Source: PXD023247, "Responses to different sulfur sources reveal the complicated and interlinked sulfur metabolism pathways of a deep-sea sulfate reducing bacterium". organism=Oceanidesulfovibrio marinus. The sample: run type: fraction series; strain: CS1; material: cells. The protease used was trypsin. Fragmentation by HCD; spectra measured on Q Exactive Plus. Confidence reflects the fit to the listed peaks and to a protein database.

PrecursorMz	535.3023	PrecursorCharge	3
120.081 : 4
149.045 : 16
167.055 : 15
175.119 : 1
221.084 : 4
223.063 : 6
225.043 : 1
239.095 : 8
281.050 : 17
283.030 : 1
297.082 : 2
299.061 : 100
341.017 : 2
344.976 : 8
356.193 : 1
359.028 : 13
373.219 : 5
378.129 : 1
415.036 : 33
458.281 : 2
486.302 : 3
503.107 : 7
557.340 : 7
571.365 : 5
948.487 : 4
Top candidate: [+229.1629]-EVIFDDVALPTR
Assignment confidence: 0.90
Lower-ranked matches: none found
Modifications: a TMT 6/10/11-plex tag on the N-terminus | Chemical formula: C70[13C]4H119N16[15N]O22 | Error: +1.9 ppm | Matched intensity: 12% | Backbone bonds with an ion: 7 of 11 | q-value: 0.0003 | Precursor neutral mass: 1602.885 Da
Assignments:
120.081 : 4 imm. F
149.045 : 16 unassigned
167.055 : 15 unassigned
175.119 : 1 y1
221.084 : 4 unassigned
223.063 : 6 unassigned
225.043 : 1 unassigned
239.095 : 8 unassigned
281.050 : 17 unassigned
283.030 : 1 unassigned
297.082 : 2 unassigned
299.061 : 100 unassigned
341.017 : 2 unassigned
344.976 : 8 unassigned
356.193 : 1 y3-NH3
359.028 : 13 unassigned
373.219 : 5 y3
378.129 : 1 unassigned
415.036 : 33 unassigned
458.281 : 2 b2
486.302 : 3 y4
503.107 : 7 unassigned
557.340 : 7 y5
571.365 : 5 b3
948.487 : 4 b6